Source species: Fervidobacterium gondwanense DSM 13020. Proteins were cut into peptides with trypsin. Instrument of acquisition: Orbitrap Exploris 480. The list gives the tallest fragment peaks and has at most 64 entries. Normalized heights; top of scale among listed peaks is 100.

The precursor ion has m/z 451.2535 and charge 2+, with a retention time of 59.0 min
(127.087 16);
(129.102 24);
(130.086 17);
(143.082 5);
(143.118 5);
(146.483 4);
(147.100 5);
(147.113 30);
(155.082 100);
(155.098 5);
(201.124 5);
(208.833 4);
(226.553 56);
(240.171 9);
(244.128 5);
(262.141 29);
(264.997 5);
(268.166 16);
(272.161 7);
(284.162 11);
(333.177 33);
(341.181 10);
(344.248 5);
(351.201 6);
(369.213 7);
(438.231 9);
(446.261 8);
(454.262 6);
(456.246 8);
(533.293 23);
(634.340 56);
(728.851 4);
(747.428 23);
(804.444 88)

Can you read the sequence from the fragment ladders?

With m/z 451.2535 and charge 2+, the precursor has a neutral mass of 900.492 Da.

y ions: C-terminus first, starting mass water plus a proton (19.018):
y1 147.113: +128.095 = K
y2 262.141: +115.028 = D
y3 333.177: +71.036 = A
y4 446.261: +113.084 = L/I
y5 533.293: +87.032 = S
y6 634.340: +101.047 = T
y7 747.428: +113.088 = L/I
y8 804.444: +57.016 = G
Interval from the last y ion to the full peptide (MH+): 97.06 = P

We read the b series from the N-terminus, starting from a proton (1.007):
b2 155.082: +154.075 = a gap, perhaps G + P
b3 268.166: +113.084 = L/I
b4 369.213: +101.047 = T
b5 456.246: +87.033 = S

Peptide: PGITSIADK | calculated mass: 900.492 Da. Caveat: nothing in these steps tells L from I.

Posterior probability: 99%
Ion assignments:
- 127.087: a2
- 129.102: y1-H2O
- 130.086: y1-NH3
- 147.113: y1
- 155.082: b2
- 201.124: internal SI
- 240.171: a3
- 244.128: y2-H2O
- 262.141: y2
- 268.166: b3
- 272.161: internal GIT
- 333.177: y3
- 351.201: b4-H2O
- 369.213: b4
- 438.231: b5-H2O
- 446.261: y4
- 456.246: b5
- 533.293: y5
- 634.340: y6
- 747.428: y7
- 804.444: y8